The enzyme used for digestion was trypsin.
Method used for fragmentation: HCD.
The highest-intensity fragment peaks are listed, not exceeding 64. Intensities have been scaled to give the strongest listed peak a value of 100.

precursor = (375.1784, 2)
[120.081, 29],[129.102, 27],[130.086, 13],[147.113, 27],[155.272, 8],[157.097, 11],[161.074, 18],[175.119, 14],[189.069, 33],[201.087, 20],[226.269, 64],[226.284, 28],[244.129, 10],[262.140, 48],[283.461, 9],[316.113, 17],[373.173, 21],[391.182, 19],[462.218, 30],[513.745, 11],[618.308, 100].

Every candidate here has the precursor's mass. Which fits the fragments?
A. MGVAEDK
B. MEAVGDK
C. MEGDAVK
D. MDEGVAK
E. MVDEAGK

A, sequence MGVAEDK. Matched b and y ions per candidate: 6 for A, 3 for B, 2 for C, 2 for D and 2 for E.

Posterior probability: 0.99
Explained peaks: 129.10 y1-H2O | 130.09 y1-NH3 | 147.11 y1 | 157.10 internal GV | 161.07 a2 | 189.07 b2 | 201.09 internal AE | 244.13 y2-H2O | 262.14 y2 | 316.11 internal AED | 373.17 y3-H2O | 391.18 y3 | 462.22 y4 | 618.31 y6